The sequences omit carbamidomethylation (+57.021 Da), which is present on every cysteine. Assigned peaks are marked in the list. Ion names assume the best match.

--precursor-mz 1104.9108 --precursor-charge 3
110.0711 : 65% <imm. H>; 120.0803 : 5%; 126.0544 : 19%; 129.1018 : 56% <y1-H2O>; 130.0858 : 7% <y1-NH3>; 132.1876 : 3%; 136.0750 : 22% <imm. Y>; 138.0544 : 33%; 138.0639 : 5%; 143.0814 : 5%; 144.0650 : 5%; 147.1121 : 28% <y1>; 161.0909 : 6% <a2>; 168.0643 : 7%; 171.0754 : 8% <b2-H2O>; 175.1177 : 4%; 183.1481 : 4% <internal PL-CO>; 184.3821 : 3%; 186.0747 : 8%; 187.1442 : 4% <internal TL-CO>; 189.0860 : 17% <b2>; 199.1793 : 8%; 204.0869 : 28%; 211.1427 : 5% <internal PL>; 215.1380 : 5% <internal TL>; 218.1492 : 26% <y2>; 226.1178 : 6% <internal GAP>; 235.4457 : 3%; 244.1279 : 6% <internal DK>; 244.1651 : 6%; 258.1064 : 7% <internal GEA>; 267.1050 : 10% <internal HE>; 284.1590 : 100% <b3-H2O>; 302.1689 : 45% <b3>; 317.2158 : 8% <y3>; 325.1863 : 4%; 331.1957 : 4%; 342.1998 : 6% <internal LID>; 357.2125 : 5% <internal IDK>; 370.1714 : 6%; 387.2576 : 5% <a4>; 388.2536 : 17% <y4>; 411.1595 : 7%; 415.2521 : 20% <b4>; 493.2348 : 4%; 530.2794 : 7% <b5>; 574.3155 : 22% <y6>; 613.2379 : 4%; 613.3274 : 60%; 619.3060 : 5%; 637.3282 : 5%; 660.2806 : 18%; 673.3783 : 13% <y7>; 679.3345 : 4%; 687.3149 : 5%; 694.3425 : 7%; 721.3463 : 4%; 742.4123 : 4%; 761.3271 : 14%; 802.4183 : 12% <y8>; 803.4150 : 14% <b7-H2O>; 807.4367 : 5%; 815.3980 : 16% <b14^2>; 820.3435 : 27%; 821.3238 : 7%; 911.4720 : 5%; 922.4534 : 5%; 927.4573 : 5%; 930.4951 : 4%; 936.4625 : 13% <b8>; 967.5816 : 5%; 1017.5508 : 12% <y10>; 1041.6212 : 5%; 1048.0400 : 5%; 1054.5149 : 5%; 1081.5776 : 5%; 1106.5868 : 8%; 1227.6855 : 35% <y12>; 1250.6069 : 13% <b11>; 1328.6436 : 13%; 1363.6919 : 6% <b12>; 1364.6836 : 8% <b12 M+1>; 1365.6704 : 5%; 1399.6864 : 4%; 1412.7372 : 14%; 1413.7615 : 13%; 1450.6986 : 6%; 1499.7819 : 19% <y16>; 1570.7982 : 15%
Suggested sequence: STLIDKYDLSNLHEIASGGAPLSKEVGEAVAK
Certainty: 0.99
Chemical formula: C145H238N38O50 | Precursor error: -4.3 ppm | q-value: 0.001 | Measured neutral mass: 3311.711 Da | Order taken from the database: S1-T2, K6-D8, L9-N11, H13-E14, I15-A16, S17-A20, P21-L22, S23-K24, G27-E28

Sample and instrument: The enzyme used for digestion was trypsin. Setup: Q Exactive, HCD.